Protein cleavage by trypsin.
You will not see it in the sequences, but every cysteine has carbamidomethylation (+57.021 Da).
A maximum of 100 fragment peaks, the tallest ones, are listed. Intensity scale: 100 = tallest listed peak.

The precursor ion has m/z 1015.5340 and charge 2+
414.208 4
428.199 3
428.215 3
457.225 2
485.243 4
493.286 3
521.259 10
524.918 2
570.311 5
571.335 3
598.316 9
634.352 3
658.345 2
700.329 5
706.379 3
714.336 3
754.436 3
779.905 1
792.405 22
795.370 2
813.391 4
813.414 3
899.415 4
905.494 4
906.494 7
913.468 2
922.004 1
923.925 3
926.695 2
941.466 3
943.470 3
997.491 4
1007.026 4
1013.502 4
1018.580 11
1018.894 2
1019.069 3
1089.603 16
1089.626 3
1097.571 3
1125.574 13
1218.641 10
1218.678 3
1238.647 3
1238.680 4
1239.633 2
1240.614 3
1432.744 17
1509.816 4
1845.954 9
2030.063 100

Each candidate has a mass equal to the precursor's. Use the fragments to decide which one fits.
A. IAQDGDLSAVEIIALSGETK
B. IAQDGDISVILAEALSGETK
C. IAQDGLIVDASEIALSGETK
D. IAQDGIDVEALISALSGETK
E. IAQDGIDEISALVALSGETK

D fits best. Counting the matched b and y ions gives 6 for A, 6 for B, 8 for C, 16 for D and 8 for E.

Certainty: confident, 99%
Labelled peaks:
  428.215 b4
  485.243 b5
  521.259 y5
  598.316 b6
  634.352 y6
  792.405 y8
  905.494 y9
  913.468 a9
  941.466 b9
  1007.026 precursor-NH3 2+
  1018.580 y10
  1089.626 y11
  1125.574 b11
  1218.641 y12
  1238.647 b12
  1432.744 y14
  1509.816 b15
  1845.954 y18
  2030.063 precursor